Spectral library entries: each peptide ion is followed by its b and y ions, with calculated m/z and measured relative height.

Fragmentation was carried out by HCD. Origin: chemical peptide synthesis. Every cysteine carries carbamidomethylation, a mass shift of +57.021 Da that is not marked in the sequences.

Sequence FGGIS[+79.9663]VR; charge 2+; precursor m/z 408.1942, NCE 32
<peaks>
* peak 205.097 I=999 "b2"
* peak 175.119 I=889 "y1"
* peak 274.187 I=819 "y2"
* peak 668.313 I=649 "y6"
* peak 262.119 I=340 "b3"
* peak 441.186 I=270 "y3"
* peak 611.291 I=180 "y5"
* peak 277.639 I=50 "y4(2+)"
</peaks>

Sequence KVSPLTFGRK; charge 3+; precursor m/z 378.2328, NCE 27
<peaks>
* peak 608.352 I=999 "y5"
* peak 507.304 I=919 "y4"
* peak 360.235 I=440 "y3"
* peak 453.264 I=430 "y8(2+)"
* peak 409.748 I=390 "y7(2+)"
* peak 412.255 I=330 "b4"
* peak 525.340 I=260 "b5"
* peak 254.156 I=190 "y4(2+)"
* peak 502.798 I=190 "y9(2+)"
* peak 304.679 I=180 "y5(2+)"
* peak 315.203 I=140 "b3"
* peak 721.436 I=100 "y6"
* peak 818.488 I=100 "y7"
* peak 493.793 I=70 "b9(2+)"
* peak 626.387 I=60 "b6"
* peak 313.697 I=30 "b6(2+)"
* peak 147.113 I=20 "y1"
* peak 228.171 I=20 "b2"
* peak 180.621 I=10 "y3(2+)"
* peak 303.214 I=10 "y2"
* peak 905.520 I=10 "y8"
</peaks>

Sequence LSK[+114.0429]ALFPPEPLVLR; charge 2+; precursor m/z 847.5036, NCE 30
<peaks>
* peak 920.556 I=999 "y8"
* peak 1067.625 I=280 "y9"
* peak 774.451 I=190 "b6"
* peak 1180.709 I=140 "y10"
* peak 1251.746 I=120 "y11"
* peak 514.298 I=110 "b4"
* peak 627.382 I=100 "b5"
* peak 597.408 I=80 "y5"
* peak 443.261 I=60 "b3"
* peak 823.504 I=60 "y7"
* peak 175.119 I=30 "y1"
* peak 460.782 I=20 "y8(2+)"
* peak 747.446 I=20 "y12(2+)"
* peak 288.203 I=10 "y2"
* peak 387.271 I=10 "y3"
* peak 726.451 I=10 "y6"
</peaks>

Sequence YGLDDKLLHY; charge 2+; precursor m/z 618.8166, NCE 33
<peaks>
* peak 319.140 I=999 "y2"
* peak 537.285 I=779 "y9(2+)"
* peak 903.457 I=669 "y7"
* peak 221.092 I=619 "b2"
* peak 1073.563 I=400 "y9"
* peak 788.430 I=350 "y6"
* peak 918.493 I=350 "b8"
* peak 508.774 I=280 "y8(2+)"
* peak 528.280 I=240 "b9(2+)"
* peak 805.409 I=220 "b7"
* peak 432.224 I=210 "y3"
* peak 673.403 I=210 "y5"
* peak 1016.541 I=200 "y8"
* peak 452.232 I=170 "y7(2+)"
* peak 545.308 I=170 "y4"
* peak 449.203 I=160 "b4"
* peak 182.081 I=90 "y1"
* peak 334.176 I=90 "b3"
* peak 564.230 I=90 "b5"
* peak 1055.552 I=90 "b9"
* peak 394.719 I=80 "y6(2+)"
* peak 692.325 I=80 "b6"
* peak 337.205 I=20 "y5(2+)"
</peaks>

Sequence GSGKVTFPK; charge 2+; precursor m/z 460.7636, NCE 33
<peaks>
* peak 244.166 I=999 "y2"
* peak 591.350 I=360 "y5"
* peak 677.362 I=350 "b7"
* peak 147.113 I=240 "y1"
* peak 432.253 I=210 "y8(2+)"
* peak 492.282 I=210 "y4"
* peak 391.234 I=160 "y3"
* peak 388.737 I=150 "y7(2+)"
* peak 429.246 I=150 "b5"
* peak 530.293 I=150 "b6"
* peak 776.466 I=150 "y7"
* peak 145.061 I=80 "b2"
* peak 330.177 I=80 "b4"
* peak 360.226 I=70 "y6(2+)"
* peak 719.445 I=50 "y6"
* peak 774.414 I=20 "b8"
</peaks>

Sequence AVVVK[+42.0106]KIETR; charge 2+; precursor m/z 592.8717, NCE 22
<peaks>
* peak 507.819 I=999 "y8(2+)"
* peak 276.167 I=649 "y2"
* peak 458.285 I=509 "y7(2+)"
* peak 646.388 I=460 "y5"
* peak 816.494 I=440 "y6"
* peak 909.577 I=440 "b8"
* peak 915.562 I=390 "y7"
* peak 518.293 I=380 "y4"
* peak 270.181 I=340 "b3"
* peak 171.113 I=280 "b2"
* peak 1014.631 I=200 "y8"
* peak 405.209 I=110 "y3"
* peak 539.355 I=110 "b5"
* peak 780.534 I=100 "b7"
* peak 369.250 I=80 "b4"
* peak 408.751 I=70 "y6(2+)"
</peaks>

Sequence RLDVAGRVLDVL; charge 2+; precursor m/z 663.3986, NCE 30
<peaks>
* peak 548.317 I=999 "b10(2+)"
* peak 385.219 I=300 "b3"
* peak 941.578 I=190 "y9"
* peak 597.851 I=90 "b11(2+)"
* peak 384.727 I=50 "b7(2+)"
* peak 490.804 I=40 "b9(2+)"
* peak 1056.605 I=40 "y10"
* peak 132.102 I=30 "y1"
* peak 270.192 I=30 "b2"
* peak 484.288 I=30 "b4"
* peak 555.325 I=30 "b5"
* peak 1169.689 I=30 "y11"
* peak 231.170 I=20 "y2"
* peak 434.262 I=20 "b8(2+)"
* peak 612.346 I=20 "b6"
* peak 842.509 I=20 "y8"
</peaks>

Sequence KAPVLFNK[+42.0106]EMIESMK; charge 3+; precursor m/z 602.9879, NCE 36
<peaks>
* peak 738.352 I=999 "y6"
* peak 365.185 I=719 "y3"
* peak 867.395 I=649 "y7"
* peak 494.228 I=589 "y4"
* peak 607.312 I=589 "y5"
* peak 509.345 I=450 "b5"
* peak 147.113 I=360 "y1"
* peak 396.261 I=240 "b4"
* peak 278.153 I=220 "y2"
* peak 1037.501 I=200 "y8"
* peak 656.413 I=190 "b6"
* peak 200.139 I=150 "b2"
* peak 770.456 I=130 "b7"
* peak 1151.543 I=120 "y9"
* peak 1069.604 I=110 "b9"
* peak 470.784 I=70 "b8(2+)"
* peak 940.561 I=70 "b8"
* peak 519.254 I=60 "y8(2+)"
* peak 304.160 I=20 "y5(2+)"
* peak 576.275 I=20 "y9(2+)"
</peaks>

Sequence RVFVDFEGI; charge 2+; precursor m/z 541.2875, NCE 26
<peaks>
* peak 893.452 I=999 "b7"
* peak 189.123 I=639 "y2"
* peak 950.473 I=529 "b8"
* peak 617.341 I=410 "b5"
* peak 764.409 I=410 "b6"
* peak 132.102 I=230 "y1"
* peak 502.314 I=150 "b4"
* peak 447.229 I=70 "b7(2+)"
* peak 403.245 I=50 "b3"
* peak 318.166 I=40 "y3"
* peak 382.708 I=30 "b6(2+)"
* peak 475.740 I=30 "b8(2+)"
* peak 256.177 I=20 "b2"
* peak 465.234 I=20 "y4"
</peaks>

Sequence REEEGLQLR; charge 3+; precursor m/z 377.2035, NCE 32
<peaks>
* peak 601.258 I=999 "b5"
* peak 416.262 I=929 "y3"
* peak 175.119 I=739 "y1"
* peak 415.194 I=529 "b3"
* peak 288.203 I=490 "y2"
* peak 544.236 I=330 "b4"
* peak 586.367 I=240 "y5"
* peak 286.151 I=230 "b2"
* peak 529.346 I=120 "y4"
* peak 714.342 I=100 "b6"
</peaks>

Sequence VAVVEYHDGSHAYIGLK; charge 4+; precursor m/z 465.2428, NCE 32
<peaks>
* peak 171.113 I=999 "b2"
* peak 599.304 I=929 "y11(2+)"
* peak 745.357 I=859 "y13(2+)"
* peak 680.836 I=819 "y12(2+)"
* peak 794.891 I=769 "y14(2+)"
* peak 147.113 I=649 "y1"
* peak 317.218 I=470 "y3"
* peak 530.263 I=430 "y14(3+)"
* peak 945.515 I=280 "y9"
* peak 1060.542 I=270 "y10"
* peak 664.403 I=240 "y6"
* peak 593.366 I=210 "y5"
* peak 454.226 I=200 "y12(3+)"
* peak 430.302 I=190 "y4"
* peak 530.775 I=190 "y10(2+)"
* peak 270.181 I=120 "b3"
* peak 260.197 I=110 "y2"
* peak 399.872 I=110 "y11(3+)"
* peak 801.462 I=110 "y7"
* peak 1197.601 I=80 "y11"
* peak 401.235 I=50 "y7(2+)"
* peak 473.261 I=50 "y9(2+)"
* peak 563.286 I=50 "y15(3+)"
* peak 497.241 I=40 "y13(3+)"
* peak 529.251 I=30 "b10(2+)"
* peak 571.286 I=30 "b16(3+)"
* peak 159.113 I=20 "y3(2+)"
</peaks>